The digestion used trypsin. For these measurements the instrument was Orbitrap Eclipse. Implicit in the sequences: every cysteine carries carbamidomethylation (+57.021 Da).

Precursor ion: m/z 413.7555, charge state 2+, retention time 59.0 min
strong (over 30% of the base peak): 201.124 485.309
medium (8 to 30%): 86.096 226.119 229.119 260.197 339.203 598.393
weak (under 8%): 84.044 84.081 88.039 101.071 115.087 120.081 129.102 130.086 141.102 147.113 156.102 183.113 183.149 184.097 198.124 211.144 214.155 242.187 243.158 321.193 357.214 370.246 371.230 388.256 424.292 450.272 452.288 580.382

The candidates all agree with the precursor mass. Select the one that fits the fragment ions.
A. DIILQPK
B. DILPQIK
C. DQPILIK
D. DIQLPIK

Answer: B
For the b and y ions, the match counts are 5 for A, 7 for B, 2 for C and 4 for D.

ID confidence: 99%
Identified fragments:
  201.124 a2
  485.309 y4
  598.393 y5
  226.119 internal PQ
  86.096 Imm-L/I
  339.203 internal LPQ
  229.119 b2
  260.197 y2
  371.230 y3-NH3
  452.288 internal ILPQ
  388.256 y3
  370.246 y3-H2O
  101.071 Imm-Q
  147.113 y1
  129.102 y1-H2O
  84.044 Imm-Q-NH3
  198.124 internal PQ-CO
  130.086 y1-NH3
  84.081 Imm-K-NH3
  183.149 internal LP-CO
  88.039 a1
  243.158 y4(2+)
  211.144 internal LP
  242.187 y2-H2O